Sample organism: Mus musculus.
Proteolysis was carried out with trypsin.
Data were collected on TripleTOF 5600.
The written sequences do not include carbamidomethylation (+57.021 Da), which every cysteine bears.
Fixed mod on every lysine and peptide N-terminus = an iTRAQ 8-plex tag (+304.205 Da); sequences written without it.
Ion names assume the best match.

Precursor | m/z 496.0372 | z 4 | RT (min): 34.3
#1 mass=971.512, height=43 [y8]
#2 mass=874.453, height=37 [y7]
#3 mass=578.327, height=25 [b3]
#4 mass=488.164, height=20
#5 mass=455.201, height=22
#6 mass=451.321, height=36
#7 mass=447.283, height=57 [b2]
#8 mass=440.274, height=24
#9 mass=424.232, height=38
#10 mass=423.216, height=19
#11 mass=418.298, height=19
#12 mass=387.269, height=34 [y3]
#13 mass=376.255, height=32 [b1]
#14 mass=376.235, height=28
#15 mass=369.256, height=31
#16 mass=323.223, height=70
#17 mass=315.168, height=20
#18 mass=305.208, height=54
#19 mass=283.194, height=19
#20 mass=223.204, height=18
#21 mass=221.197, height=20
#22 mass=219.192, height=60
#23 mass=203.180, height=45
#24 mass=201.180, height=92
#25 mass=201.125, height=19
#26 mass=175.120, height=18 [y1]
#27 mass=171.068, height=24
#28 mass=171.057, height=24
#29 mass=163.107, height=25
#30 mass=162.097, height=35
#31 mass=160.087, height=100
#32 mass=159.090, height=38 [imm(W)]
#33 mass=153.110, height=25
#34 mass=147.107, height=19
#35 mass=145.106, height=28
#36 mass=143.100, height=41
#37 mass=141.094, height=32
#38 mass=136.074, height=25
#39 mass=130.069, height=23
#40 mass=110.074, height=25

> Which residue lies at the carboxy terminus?
That is arginine (R).

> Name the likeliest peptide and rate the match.
AAMKPGWEDLVR (90%)

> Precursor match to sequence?
Error +6.1 ppm vs. calculated m/z 496.0342.

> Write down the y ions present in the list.
y1, y3, y7 and y8.

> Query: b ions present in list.
b1, b2 and b3.

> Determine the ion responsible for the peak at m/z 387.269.
What appears at m/z 387.269 is y3, namely the last 3 residues (LVR), charge 1+.